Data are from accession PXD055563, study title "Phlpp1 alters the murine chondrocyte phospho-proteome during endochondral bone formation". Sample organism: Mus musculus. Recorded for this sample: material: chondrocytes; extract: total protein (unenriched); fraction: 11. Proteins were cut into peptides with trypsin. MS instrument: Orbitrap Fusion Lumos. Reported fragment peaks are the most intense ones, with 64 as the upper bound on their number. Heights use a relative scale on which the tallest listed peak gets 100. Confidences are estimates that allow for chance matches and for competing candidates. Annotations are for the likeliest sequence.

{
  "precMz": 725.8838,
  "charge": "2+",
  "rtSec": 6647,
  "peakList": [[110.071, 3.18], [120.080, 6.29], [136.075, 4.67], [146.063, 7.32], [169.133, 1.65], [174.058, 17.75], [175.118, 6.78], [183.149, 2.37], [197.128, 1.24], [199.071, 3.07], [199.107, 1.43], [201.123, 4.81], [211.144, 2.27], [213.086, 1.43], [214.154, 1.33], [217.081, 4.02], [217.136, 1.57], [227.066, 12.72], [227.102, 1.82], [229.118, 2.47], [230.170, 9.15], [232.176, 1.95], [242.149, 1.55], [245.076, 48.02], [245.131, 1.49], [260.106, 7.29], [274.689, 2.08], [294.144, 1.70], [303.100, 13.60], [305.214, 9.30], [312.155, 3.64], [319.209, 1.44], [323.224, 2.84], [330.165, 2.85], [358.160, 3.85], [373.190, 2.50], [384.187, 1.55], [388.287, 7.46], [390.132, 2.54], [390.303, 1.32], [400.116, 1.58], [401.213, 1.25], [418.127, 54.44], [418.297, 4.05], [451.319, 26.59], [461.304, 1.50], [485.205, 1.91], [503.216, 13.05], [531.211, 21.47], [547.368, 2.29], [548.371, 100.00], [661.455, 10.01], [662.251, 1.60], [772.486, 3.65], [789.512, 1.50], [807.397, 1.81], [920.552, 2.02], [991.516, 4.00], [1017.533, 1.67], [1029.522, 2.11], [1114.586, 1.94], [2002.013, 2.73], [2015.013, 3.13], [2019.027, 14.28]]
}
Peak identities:
548.371 → y(2)
418.127 → b(3)
245.076 → int ED
451.319 → y(1)
531.211 → b(4)
174.058 → b(1)
303.100 → b(2)
503.216 → a(4)
227.066 → int ED-H2O
661.455 → y(3)
305.214 → cleaved tag
146.063 → a(1)
260.106 → int MQ
201.123 → int DI-CO
217.081 → int ED-CO
358.160 → int EDI
772.486 → y(4)-NH3
390.132 → a(3)
373.190 → int IMQ
229.118 → int DI
183.149 → int LP-CO
211.144 → int LP
920.552 → y(5)
662.251 → b(5)
400.116 → b(3)-H2O
217.136 → int IM-CO
242.149 → int QL
789.512 → y(4)
245.131 → int IM
214.154 → int QL-CO
Matches:
  [Acetyl]-MEDIMQLPK[TMTpro] (prob. 99%)
PTMs: acetylation on the N-terminus and a TMTpro tag on K9
Calculated mass: 1449.7532 Da
Matched intensity: 78%
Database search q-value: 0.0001
Order taken from the database: none